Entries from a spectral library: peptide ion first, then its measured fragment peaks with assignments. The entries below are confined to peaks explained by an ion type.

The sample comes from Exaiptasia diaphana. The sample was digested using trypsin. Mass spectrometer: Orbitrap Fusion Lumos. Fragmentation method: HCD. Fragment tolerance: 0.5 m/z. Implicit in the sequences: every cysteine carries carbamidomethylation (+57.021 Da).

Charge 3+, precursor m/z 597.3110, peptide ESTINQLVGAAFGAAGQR
{120.15, 543} = immonium F
{175.20, 113} = y1
{199.16, 90} = b2-H2O
{360.27, 231} = y3
{413.33, 91} = y4-H2O or b4-H2O
{431.33, 272} = y4
{471.78, 118} = b9^2
{502.41, 230} = y5
{503.39, 77} = y5 isotope
{527.32, 77} = b5-H2O
{559.35, 999} = y6
{560.36, 283} = y6 isotope
{655.41, 179} = b6-H2O
{673.42, 157} = b6
{674.40, 82} = b6 isotope
{706.38, 634} = y7
{707.40, 253} = y7 isotope
{768.44, 158} = b7-H2O
{777.43, 289} = y8
{778.48, 117} = y8 isotope
{786.46, 129} = b7
{848.44, 97} = y9
{905.52, 588} = y10
{906.47, 333} = y10 isotope
{942.55, 83} = b9
{1004.56, 163} = y11
{1005.56, 107} = y11 isotope
Reliability: 99%

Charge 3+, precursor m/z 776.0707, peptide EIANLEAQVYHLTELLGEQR
{157.07, 256} = y1-H2O
{215.16, 999} = a2
{243.10, 521} = b2
{245.11, 305} = y4^2
{428.25, 307} = b4
{523.38, 299} = b5-H2O or y13-H2O^3
{602.41, 399} = y5
{829.15, 608} = y14^2
{884.65, 274} = y15-H2O^2
{893.83, 825} = y15^2
{945.53, 531} = y8
{946.54, 346} = y8 isotope
{950.30, 379} = y16^2
{1042.82, 701} = y18^2
{1058.59, 383} = y9
{1195.70, 377} = y10
{1358.74, 260} = y11
Reliability: 99%

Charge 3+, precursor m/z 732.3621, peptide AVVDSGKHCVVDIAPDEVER
{143.11, 777} = a2
{171.13, 521} = b2
{175.18, 312} = y1
{202.14, 237} = y3^2
{373.00, 352} = y6^2
{532.30, 300} = y4
{634.52, 306} = b12^2
{647.35, 226} = y5
{744.38, 999} = y6
{745.39, 401} = y6 isotope
{815.42, 478} = y7
{816.42, 288} = y7 isotope
{928.57, 425} = y8
{963.72, 233} = y17^2
{1013.29, 415} = y18^2
{1043.55, 356} = y9
{1044.59, 258} = y9 isotope
{1142.62, 345} = y10
Reliability: 99%

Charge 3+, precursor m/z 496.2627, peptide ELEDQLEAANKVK
{129.17, 999} = y1-H2O
{147.16, 622} = y1
{215.19, 659} = a2
{225.17, 522} = b2-H2O
{243.30, 437} = b2
{488.31, 467} = y4
{558.47, 572} = y10^2
{559.44, 647} = y5
{623.04, 510} = y11^2
{630.44, 993} = y6
{759.49, 898} = y7
{872.60, 426} = y8
Reliability: 99%

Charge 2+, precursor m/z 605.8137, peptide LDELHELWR
{175.15, 735} = y1
{201.16, 459} = a2
{229.18, 593} = b2
{358.17, 629} = b3
{370.87, 999} = y5^2
{427.39, 360} = y6^2
{474.35, 506} = y3
{549.31, 461} = y8^2
{597.03, 429} = parent-H2O^2
{603.42, 913} = y4
{740.42, 993} = y5
{741.43, 599} = y5 isotope
{853.53, 438} = y6
{982.58, 338} = y7
Reliability: 99%